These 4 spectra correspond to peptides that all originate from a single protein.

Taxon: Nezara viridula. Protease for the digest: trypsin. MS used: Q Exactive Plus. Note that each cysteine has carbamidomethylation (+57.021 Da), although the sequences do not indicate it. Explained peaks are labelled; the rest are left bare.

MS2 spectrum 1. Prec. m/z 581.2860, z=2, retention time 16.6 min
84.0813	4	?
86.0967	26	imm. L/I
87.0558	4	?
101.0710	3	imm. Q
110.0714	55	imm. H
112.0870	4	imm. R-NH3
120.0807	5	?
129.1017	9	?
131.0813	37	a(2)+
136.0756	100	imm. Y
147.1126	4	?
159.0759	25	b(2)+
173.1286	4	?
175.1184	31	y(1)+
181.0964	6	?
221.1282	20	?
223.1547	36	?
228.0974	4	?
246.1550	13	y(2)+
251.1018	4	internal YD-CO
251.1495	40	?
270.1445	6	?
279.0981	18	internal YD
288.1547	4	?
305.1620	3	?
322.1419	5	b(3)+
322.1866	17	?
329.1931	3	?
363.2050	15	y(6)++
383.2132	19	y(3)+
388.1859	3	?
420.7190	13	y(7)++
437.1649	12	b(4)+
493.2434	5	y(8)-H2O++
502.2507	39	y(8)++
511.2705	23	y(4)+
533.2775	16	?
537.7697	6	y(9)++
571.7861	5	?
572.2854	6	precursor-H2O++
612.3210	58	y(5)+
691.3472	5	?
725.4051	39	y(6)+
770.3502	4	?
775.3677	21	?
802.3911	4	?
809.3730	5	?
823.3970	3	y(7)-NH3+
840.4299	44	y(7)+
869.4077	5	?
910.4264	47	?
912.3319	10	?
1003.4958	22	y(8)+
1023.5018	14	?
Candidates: {"SAYDLTQHAR": "near certain"}

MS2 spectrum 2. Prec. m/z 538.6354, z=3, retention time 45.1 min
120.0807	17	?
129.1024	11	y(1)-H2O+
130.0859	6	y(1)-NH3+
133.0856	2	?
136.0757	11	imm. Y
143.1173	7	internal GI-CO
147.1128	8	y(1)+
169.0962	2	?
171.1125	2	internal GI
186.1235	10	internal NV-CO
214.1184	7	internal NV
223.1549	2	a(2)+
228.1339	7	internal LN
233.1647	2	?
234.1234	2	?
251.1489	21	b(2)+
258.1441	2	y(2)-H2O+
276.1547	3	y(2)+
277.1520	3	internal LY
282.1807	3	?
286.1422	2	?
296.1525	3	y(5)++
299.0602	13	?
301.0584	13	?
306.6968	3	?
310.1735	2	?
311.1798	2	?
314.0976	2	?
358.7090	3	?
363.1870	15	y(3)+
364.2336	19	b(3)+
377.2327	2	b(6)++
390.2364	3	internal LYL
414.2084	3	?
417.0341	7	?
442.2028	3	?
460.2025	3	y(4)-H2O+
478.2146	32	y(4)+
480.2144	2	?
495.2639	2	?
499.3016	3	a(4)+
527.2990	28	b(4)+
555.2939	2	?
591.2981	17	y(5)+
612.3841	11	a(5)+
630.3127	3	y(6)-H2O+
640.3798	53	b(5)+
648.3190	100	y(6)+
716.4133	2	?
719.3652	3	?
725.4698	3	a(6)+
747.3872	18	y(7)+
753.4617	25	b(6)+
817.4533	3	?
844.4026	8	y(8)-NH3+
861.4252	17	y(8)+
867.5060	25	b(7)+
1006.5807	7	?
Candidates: {"IHLYLLNVGIDSEK": "near certain"}

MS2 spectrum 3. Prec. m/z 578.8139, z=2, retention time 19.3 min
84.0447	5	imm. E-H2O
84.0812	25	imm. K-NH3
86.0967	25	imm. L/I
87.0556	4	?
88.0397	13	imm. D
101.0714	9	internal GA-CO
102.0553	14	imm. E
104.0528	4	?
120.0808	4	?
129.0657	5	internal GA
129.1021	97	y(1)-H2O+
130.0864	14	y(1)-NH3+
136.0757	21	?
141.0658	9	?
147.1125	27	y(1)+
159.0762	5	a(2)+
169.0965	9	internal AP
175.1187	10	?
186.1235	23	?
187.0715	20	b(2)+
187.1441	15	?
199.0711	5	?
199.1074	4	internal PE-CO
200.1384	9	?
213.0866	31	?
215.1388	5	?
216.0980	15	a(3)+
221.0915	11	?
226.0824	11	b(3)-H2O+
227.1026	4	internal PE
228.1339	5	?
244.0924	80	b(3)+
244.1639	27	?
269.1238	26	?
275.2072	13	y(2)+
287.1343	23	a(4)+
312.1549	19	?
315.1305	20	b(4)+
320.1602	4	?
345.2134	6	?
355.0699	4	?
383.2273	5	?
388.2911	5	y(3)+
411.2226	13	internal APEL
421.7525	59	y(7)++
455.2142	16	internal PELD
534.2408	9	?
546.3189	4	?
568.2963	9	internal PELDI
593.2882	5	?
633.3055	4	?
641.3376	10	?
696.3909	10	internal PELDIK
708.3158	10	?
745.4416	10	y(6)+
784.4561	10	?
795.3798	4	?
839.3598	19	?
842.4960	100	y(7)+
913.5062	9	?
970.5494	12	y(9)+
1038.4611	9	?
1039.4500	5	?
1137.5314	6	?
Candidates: {"ADGAPELDIKK": "near certain"}

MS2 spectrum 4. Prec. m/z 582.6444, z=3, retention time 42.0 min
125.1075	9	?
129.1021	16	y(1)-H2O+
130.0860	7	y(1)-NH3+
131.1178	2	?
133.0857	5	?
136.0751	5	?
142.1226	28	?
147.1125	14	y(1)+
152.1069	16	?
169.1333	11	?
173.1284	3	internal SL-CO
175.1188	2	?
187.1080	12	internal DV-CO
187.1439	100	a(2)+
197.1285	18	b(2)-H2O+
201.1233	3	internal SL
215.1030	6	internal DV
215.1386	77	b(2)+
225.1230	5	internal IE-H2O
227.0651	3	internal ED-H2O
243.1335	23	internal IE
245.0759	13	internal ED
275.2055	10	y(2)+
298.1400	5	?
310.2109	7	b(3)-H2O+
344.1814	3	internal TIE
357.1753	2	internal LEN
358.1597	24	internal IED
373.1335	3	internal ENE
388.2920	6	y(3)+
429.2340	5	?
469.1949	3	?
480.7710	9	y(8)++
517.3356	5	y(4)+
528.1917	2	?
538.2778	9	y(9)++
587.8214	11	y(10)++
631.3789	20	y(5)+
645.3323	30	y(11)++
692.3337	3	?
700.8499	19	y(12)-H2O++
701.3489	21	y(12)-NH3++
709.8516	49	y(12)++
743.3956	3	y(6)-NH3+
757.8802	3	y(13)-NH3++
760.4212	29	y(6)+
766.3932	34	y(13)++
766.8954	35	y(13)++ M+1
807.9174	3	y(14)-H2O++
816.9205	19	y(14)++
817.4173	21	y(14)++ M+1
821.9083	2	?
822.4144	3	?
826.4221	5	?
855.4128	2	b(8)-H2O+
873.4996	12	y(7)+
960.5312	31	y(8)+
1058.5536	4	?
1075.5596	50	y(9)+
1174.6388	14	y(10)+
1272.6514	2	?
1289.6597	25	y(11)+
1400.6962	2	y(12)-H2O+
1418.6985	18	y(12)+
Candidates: {"LTIEDVDSLENELKK": "near certain"}

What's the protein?
Glycine--tRNA ligase (NEZAVI_LOCUS5821, A0A9P0H530).

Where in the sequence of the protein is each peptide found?
ADGAPELDIKK (82-92), IHLYLLNVGIDSEK (410-423), SAYDLTQHAR (462-471), LTIEDVDSLENELKK (519-533).

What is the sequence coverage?
Coverage 7% (50/730 residues).